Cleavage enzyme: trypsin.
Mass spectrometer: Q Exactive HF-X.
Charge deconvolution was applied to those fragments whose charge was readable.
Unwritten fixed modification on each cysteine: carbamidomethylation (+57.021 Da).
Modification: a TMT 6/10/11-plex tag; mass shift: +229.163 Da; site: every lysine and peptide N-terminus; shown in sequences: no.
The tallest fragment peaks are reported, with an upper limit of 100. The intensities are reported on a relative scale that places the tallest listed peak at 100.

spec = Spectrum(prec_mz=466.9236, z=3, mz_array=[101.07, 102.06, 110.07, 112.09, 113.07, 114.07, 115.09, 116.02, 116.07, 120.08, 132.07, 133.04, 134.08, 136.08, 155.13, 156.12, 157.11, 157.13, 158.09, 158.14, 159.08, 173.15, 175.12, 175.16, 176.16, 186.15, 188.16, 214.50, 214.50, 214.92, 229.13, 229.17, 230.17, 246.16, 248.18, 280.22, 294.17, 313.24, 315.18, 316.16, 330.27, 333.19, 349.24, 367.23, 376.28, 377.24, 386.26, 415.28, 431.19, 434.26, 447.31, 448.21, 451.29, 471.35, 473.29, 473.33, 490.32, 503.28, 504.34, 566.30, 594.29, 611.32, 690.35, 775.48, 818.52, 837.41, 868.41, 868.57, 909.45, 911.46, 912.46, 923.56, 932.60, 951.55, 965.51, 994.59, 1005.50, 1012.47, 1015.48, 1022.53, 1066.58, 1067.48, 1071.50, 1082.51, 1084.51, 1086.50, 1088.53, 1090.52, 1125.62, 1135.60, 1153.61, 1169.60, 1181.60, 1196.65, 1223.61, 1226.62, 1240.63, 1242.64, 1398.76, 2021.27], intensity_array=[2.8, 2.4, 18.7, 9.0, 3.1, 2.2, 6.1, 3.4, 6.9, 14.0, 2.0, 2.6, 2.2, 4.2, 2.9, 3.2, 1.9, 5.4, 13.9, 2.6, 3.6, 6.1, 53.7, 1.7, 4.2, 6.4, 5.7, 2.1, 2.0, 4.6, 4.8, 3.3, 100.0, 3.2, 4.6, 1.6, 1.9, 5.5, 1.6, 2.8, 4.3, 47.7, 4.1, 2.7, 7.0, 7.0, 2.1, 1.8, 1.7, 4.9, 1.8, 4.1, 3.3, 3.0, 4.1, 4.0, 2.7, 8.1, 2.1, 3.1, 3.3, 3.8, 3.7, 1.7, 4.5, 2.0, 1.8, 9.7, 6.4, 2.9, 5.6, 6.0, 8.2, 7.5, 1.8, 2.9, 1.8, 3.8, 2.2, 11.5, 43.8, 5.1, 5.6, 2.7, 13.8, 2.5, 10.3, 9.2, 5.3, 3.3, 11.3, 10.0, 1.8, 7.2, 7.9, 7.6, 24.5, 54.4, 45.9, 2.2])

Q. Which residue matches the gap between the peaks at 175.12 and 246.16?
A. It works out to 71.04, which fits alanine (A) (residue mass 71.04).

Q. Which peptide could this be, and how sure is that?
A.
1) FGCKDSAR (0.99)

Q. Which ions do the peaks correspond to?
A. 175.12 y1+, 246.16 y2+, 333.19 y3+, 448.21 y4+, 965.51 y6+, 1022.53 y7+, 377.24 b1+, 434.26 b2+, 594.29 b3+, 951.55 b4+, 1066.58 b5+, 1153.61 b6+, 157.11 y1-H2O+, 158.09 y1-NH3+, 229.13 y2-NH3+, 315.18 y3-H2O+, 316.16 y3-NH3+, 431.19 y4-NH3+, 1005.50 y7-NH3+, 1135.60 b6-H2O+, 349.24 a1+, 566.30 a3+, 923.56 a4+, 1125.62 a6+, 1398.76 prec+, 690.35 int GCKD, 112.09 imm R-NH3, 120.08 imm F, 133.04 imm C(cam), 230.17 intact tag

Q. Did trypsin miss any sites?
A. Missed cleavage count: 1; located after K4.